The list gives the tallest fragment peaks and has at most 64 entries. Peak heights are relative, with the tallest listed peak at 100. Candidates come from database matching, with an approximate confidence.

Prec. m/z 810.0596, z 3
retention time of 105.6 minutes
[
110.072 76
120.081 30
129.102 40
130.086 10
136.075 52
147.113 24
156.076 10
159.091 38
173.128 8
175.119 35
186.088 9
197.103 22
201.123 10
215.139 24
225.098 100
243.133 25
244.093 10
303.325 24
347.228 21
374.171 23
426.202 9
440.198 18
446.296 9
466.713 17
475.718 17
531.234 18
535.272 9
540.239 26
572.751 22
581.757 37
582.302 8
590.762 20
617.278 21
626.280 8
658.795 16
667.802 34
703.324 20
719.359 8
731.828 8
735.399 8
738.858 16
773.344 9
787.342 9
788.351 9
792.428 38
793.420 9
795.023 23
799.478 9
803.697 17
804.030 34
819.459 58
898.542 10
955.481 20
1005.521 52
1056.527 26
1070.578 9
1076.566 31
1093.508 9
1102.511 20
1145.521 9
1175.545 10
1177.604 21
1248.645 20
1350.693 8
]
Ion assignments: 147.11: y(1)+ +K, 347.23: y(3)+ +TV, 446.30: y(4)+ +V, 819.46: y(7)+ +PFE, 1005.52: y(9)+ +GE, 1076.57: y(10)+ +A, 1177.60: y(11)+ +T, 1248.65: y(12)+ +A, 225.10: b(2)+ +HS, 582.30: b(5)+ +PFI, 719.36: b(6)+ +H, 440.20: b(7)++ +C(+57.02), 475.72: b(8)++ +A, 540.24: b(9)++ +E, 590.76: b(10)++ +T, 626.28: b(11)++ +A, 129.10: y(1)-H2O+, 130.09: y(1)-NH3+, 215.14: y(4)-NH3++, 466.71: b(8)-H2O++, 531.23: b(9)-H2O++, 581.76: b(10)-H2O++, 617.28: b(11)-H2O++, 667.80: b(12)-H2O++, 703.32: b(13)-H2O++, 731.83: b(14)-H2O++, 197.10: a(2)+, 173.13: internal VT-CO, 201.12: internal VT, 374.17: internal EPF, 110.07: immonium H, 120.08: immonium F
Proposed peptide: HSPFIHC(+57.02)AETATAGEPFEVTVK [99%]
Modified residues: carbamidomethylation on C7
Molecular formula: C108H162N28O34S
Calculated monoisotopic mass: 2427.1529 Da
Precursor error: +1.7 ppm
Explained intensity: 60%
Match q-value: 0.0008
Order not shown by the fragments: H1-S2, P3-I5, G14-E15, P16-E18, T20-V21

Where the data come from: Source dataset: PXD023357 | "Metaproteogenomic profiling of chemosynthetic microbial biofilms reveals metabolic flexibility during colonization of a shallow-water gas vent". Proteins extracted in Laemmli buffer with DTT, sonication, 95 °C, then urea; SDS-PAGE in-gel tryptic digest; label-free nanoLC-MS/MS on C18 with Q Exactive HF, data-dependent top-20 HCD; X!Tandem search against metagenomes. Conditions of this sample: organism: microbial mat metagenome (Epsilon- and Gammaproteobacteria); material: filamentous microbial biofilm; setting: shallow-water marine gas vent, about 3 m depth; extract: total protein, Laemmli buffer and urea, in-gel trypsin digest; method: label-free nanoLC-MS/MS, C18, Q Exactive HF, data-dependent acquisition. Protease: trypsin.